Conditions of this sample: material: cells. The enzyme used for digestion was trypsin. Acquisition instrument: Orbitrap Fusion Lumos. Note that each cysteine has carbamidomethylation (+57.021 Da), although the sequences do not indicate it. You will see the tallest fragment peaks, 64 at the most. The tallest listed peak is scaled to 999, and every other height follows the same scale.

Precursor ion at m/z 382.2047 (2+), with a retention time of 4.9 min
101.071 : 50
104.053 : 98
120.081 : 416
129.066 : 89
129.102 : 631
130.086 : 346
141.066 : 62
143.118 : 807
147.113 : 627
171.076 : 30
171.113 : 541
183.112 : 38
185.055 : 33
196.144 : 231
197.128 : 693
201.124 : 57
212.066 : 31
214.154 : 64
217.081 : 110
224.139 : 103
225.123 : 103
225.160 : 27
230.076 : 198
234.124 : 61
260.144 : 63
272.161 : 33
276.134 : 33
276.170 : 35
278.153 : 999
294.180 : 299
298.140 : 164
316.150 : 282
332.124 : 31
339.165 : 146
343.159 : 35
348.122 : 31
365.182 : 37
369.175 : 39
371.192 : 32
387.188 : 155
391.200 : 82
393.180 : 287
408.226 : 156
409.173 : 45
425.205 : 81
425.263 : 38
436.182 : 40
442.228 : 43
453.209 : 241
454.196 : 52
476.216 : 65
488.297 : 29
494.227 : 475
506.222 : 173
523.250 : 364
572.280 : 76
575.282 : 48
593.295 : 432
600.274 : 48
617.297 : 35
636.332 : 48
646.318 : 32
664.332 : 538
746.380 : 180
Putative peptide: VAVTDMK
Posterior probability: 99%
Precursor error: +0.4 ppm
Share of listed intensity explained: 60%
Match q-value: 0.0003
Precursor neutral mass: 762.395 Da
Stretches of unproven order: none
Peak annotations:
278.153 y2
143.118 a2
129.102 y1-H2O
147.113 y1
171.113 b2
664.332 y6
494.227 y4
593.295 y5
130.086 y1-NH3
393.180 y3
316.150 int(VTD)
298.140 int(VTD-H2O)
387.188 int(AVTD)
217.081 int(TD)
104.053 immonium M
476.216 y4-H2O
260.144 y2-H2O
201.124 int(VT)
575.282 y5-H2O
183.112 int(VT-H2O)
617.297 b6
272.161 int(AVT)
646.318 y6-H2O
348.122 int(TDM)